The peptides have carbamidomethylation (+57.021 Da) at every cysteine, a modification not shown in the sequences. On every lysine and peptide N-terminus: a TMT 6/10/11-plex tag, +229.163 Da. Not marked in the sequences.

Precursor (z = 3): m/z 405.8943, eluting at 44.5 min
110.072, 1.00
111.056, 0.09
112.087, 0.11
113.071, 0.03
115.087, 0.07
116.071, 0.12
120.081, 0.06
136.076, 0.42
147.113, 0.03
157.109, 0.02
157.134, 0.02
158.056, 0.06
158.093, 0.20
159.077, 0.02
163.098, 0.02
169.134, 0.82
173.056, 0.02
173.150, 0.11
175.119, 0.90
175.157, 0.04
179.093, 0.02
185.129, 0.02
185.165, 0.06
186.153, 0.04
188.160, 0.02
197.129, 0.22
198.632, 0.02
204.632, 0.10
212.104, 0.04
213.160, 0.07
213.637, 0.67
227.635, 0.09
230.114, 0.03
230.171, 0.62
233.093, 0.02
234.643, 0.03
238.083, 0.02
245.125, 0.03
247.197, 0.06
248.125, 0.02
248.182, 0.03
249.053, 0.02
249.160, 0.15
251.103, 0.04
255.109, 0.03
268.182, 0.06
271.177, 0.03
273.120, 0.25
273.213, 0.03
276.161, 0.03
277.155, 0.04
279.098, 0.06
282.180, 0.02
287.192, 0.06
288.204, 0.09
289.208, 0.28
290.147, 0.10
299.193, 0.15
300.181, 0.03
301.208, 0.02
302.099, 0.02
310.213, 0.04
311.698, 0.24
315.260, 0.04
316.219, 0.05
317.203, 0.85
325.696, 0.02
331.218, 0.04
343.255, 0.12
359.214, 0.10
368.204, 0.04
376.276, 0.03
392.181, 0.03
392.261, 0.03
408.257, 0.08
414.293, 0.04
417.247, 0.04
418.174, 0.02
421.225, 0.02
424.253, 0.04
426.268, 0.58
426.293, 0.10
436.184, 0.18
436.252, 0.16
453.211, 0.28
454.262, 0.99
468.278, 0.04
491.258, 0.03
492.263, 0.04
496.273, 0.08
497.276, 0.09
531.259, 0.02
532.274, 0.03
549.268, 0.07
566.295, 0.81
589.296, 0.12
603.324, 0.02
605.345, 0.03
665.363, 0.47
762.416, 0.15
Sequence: SHPVLYDR
Certainty: firm
PTMs: only the fixed ones
Elemental formula: C52[13C]4H87N14[15N]O15
Mass error: +0.0 ppm
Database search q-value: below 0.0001
Precursor neutral mass: 1214.661 Da
Peak assignments:
ion	m/z
y1+	175.119
y2+	290.147
y3+	453.211
y4+	566.295
y5+	665.363
y6+	762.416
b1+	317.203
b2+	454.262
b2++	227.635
b3++	276.161
b4++	325.696
y1-H2O+	157.109
y1-NH3+	158.093
y2-NH3+	273.120
y3-NH3+	436.184
y4-NH3+	549.268
b2-H2O+	436.252
a1+	289.208
a2+	426.268
int PV-CO	169.134
int VL-CO	185.165
int PV	197.129
int VL	213.160
int LY-CO	249.160
int YD-CO	251.103
int LY	277.155
int YD	279.098
int PVL	310.213
int LYD	392.181
Imm-H	110.072
Imm-R-NH3	112.087
Imm-Y	136.076
tag ion	230.171

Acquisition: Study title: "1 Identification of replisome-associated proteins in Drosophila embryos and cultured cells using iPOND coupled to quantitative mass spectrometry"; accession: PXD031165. The sample originates from Drosophila melanogaster. Conditions of this sample: extract: iPOND streptavidin pull-down of EdU-labelled nascent chromatin; multiplexed conditions: EdU pulse and thymidine chase replicates. Peptides were produced with trypsin as the protease. Ion dissociation was performed by HCD.